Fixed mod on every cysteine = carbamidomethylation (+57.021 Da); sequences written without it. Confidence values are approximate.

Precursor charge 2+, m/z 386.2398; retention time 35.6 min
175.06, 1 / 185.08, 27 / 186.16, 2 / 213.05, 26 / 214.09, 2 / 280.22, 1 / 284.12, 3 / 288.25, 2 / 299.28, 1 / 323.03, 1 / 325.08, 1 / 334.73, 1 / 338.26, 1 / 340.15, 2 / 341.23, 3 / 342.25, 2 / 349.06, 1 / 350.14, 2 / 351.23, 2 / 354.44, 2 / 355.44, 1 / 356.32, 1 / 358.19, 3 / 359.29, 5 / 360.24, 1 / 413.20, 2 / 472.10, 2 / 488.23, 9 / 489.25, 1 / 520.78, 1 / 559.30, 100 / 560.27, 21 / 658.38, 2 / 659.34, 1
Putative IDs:
1) LVAEALR (99%)
Molecular formula: C34H62N10O10; Precursor error: +0.0 ppm; Backbone bonds with an ion: 5 of 6; Precursor neutral mass: 770.465 Da; Order taken from the database: L6-R7
Peak labels: a2 (185.08); b2 (213.05); b3 (284.12); y2 (288.25); y3-H2O (341.23); y3 (359.29); y3 isotope (360.24); y4 (488.23); y4 isotope (489.25); y5 (559.30); y5 isotope (560.27); y6 (658.38); y6 isotope (659.34)

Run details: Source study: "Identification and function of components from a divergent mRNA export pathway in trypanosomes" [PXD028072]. Sample organism: Trypanosoma cruzi Dm28c. Conditions of this sample: strain: Dm28c; genotype: wild type. Peptides were generated by digestion with trypsin. MS instrument: LTQ Orbitrap XL ETD. MS2 resolution: low (0.5 m/z tolerance).